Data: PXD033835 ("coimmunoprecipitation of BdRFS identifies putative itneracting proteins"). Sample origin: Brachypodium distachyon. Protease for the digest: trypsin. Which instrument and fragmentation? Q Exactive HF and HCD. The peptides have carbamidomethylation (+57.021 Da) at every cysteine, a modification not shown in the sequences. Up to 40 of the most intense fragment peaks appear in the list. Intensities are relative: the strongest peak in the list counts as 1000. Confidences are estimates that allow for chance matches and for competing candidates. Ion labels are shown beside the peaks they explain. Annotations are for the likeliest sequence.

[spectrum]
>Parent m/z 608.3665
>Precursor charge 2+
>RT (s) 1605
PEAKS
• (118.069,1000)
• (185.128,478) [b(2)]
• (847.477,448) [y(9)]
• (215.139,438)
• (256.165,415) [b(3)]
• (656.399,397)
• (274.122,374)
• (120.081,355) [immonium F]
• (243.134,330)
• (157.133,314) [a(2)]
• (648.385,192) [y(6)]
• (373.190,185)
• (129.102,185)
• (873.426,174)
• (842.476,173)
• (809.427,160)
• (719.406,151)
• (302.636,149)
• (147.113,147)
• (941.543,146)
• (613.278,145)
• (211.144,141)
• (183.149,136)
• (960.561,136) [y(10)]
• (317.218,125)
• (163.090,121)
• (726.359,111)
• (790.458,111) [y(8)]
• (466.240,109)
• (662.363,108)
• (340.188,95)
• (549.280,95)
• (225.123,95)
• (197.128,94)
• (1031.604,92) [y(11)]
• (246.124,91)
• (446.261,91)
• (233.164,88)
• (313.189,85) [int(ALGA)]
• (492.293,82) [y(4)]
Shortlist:
#1 ALALGAAGVFIGR 99%
Theoretical neutral mass: 1214.7135 Da
Error: +4.0 ppm
Share of listed intensity explained: 32%
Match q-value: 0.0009
Precursor neutral mass: 1214.718 Da